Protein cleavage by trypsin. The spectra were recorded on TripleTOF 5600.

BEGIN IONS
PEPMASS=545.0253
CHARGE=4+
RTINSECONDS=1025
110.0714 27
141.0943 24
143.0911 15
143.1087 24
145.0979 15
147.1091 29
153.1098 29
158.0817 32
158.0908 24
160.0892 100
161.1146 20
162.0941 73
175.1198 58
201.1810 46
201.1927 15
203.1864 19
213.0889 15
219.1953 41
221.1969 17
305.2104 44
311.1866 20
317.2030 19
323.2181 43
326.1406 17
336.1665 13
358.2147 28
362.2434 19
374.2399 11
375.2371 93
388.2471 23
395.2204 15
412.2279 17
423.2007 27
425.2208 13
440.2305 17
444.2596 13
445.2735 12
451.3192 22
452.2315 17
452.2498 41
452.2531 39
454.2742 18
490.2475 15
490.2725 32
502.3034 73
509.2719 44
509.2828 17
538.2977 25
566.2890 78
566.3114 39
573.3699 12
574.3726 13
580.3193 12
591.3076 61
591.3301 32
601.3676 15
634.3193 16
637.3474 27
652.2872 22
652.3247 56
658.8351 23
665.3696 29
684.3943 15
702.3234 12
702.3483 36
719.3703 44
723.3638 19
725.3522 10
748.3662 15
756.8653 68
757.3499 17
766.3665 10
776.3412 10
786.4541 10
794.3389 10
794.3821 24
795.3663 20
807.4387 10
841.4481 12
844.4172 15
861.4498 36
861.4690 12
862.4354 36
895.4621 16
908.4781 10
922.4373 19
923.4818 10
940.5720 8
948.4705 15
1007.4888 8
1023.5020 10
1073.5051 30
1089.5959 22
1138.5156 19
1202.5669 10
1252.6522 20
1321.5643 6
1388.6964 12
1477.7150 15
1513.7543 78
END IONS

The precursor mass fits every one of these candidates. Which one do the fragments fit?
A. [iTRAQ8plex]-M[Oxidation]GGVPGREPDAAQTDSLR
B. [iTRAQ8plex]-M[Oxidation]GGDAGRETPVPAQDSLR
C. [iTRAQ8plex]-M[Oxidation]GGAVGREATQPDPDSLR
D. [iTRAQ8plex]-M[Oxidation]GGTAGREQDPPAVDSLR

Option A.

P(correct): 99%
Identified fragments:
m/z 158.09: y1-17
m/z 175.12: y1
m/z 358.21: y3-17
m/z 375.24: y3
m/z 445.27: b2-64
m/z 452.25: b1
m/z 509.27: b2
m/z 538.30: a3
m/z 566.29: b3
m/z 591.31: y5
m/z 601.37: b4-64
m/z 658.84: b10^2
m/z 665.37: b4
m/z 702.35: y6-17
m/z 719.37: y6
m/z 748.37: y14-17^2
m/z 756.87: y14^2
m/z 844.42: b14^2
m/z 861.45: y8
m/z 1073.51: y10
m/z 1202.57: y11